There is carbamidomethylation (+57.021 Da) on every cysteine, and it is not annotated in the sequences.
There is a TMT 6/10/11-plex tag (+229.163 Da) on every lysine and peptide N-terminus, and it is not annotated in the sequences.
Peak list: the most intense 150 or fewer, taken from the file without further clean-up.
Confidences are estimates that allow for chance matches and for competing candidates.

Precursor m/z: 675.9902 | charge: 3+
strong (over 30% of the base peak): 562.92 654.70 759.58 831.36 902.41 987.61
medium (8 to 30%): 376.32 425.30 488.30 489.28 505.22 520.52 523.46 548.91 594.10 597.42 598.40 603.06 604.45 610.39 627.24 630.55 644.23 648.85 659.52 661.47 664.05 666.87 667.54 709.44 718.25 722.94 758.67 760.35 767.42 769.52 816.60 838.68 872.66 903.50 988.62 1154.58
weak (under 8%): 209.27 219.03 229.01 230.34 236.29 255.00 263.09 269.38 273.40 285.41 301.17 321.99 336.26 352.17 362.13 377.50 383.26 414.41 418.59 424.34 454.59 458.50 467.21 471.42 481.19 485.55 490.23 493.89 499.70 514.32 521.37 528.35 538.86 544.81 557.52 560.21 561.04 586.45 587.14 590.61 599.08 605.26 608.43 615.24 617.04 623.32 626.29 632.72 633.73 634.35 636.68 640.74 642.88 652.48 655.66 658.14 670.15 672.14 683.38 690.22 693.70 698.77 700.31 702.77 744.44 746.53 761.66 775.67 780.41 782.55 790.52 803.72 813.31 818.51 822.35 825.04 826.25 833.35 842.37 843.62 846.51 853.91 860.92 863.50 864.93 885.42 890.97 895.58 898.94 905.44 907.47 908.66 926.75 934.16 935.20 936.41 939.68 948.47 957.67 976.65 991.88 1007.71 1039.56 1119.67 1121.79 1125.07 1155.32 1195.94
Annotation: 604.45 = y5, 718.25 = y6, 831.36 = y7, 902.41 = y8, 1039.56 = y9, 520.52 = y9^2, 1154.58 = y10, 414.41 = b2, 630.55 = b4, 759.58 = b5, 872.66 = b6, 987.61 = b7, 562.92 = b8^2, 598.40 = b9^2, 654.70 = b10^2, 605.26 = y5 isotope, 903.50 = y8 isotope, 988.62 = b7 isotope
ID: AISEELDHALNDM[Oxidation]TSI, carrying a sodium ion in place of a proton (+21.982 Da) at an undetermined site (good)
From protein: Tropomyosin alpha-1 chain (Tpm1, P58771)

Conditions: Species of origin: Mus musculus. Cross-sectional aging study of hearts from genetically diverse Diversity Outbred mice at 6, 12 and 18 months of age, combining transcriptome and TMT proteome data to find age-related changes and genetic loci modulating them. Ten mice of mixed age and sex were labelled per TMT 10-plex batch, and each batch was fractionated. Sample conditions: strain: Diversity Outbred; material: heart; mixed in run: 10 mice of ages 6, 12 and 18 months, both sexes. Proteolysis was carried out with trypsin. MS instrument: Orbitrap Fusion | fragmentation: CID. Low-resolution MS/MS; allow 0.5 m/z on fragment masses.